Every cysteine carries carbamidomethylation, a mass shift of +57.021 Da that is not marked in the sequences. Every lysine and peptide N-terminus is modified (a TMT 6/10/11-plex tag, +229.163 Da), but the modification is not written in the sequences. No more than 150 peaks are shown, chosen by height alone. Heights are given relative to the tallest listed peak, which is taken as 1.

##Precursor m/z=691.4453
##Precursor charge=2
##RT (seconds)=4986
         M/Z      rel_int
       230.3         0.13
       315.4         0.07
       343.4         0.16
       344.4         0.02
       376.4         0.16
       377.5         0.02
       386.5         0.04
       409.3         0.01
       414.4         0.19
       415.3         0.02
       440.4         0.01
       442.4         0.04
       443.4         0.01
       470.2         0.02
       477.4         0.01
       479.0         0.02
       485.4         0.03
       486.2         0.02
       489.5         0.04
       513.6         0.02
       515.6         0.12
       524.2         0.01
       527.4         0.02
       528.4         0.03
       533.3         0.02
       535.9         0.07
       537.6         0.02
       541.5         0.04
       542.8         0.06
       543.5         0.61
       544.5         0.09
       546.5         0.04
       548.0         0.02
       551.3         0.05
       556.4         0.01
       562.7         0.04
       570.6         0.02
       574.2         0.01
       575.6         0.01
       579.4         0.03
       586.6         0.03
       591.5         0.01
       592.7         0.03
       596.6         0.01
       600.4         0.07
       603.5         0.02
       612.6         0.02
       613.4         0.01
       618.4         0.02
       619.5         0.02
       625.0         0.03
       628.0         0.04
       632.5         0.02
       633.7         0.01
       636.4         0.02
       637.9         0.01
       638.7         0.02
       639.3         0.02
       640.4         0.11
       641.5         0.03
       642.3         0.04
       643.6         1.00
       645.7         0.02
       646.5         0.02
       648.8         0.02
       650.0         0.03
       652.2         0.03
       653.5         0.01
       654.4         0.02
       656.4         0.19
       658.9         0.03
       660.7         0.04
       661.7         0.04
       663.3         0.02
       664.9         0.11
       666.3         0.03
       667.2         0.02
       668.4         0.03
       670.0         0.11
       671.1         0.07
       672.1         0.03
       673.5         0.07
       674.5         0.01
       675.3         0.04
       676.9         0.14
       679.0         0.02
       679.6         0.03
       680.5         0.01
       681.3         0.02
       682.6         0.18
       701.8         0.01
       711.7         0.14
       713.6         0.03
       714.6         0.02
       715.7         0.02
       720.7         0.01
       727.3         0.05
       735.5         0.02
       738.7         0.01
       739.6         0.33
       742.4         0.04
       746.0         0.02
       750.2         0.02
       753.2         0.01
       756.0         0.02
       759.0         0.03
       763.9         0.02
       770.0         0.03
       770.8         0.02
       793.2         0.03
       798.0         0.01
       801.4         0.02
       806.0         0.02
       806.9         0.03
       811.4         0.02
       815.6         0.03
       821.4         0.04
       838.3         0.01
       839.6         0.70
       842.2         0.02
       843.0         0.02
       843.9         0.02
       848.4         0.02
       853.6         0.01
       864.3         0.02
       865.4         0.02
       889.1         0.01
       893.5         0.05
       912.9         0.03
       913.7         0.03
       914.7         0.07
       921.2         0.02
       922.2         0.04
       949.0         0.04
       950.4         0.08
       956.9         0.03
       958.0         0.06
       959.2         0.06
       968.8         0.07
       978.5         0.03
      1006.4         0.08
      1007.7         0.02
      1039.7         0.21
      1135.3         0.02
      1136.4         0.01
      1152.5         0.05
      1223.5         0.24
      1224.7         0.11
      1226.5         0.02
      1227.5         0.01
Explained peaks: y(1)+ = 376.4; y(2)+ = 489.5; y(3)+ = 546.5; y(4)+ = 643.6; y(6)+ = 839.6; y(8)+ = 1039.7; b(1)+ = 343.4; b(2)+ = 414.4; b(3)+ = 543.5; b(4)+ = 640.4; b(5)+ = 739.6; y(3)-H2O+ = 528.4; a(1)+ = 315.4; a(2)+ = 386.5; parent-H2O++ = 682.6; y(1)+ isotope = 377.5; b(2)+ isotope = 415.3; b(3)+ isotope = 544.5; b(4)+ isotope = 641.5
Sequence: LAEPVPGIK
Confidence: high, 99%
Formula: C59[13C]8H114N12[15N]2O16
Theoretical neutral mass: 1380.8746 Da
Explained intensity: 47%
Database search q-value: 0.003
Precursor neutral mass: 1380.876 Da
Order taken from the database: none

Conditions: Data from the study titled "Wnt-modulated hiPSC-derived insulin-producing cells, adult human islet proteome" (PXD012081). The sample is from Homo sapiens. The protease used was trypsin. Instrument = Orbitrap Fusion; fragmentation = CID. Fragment m/z values are accurate only to about 0.5.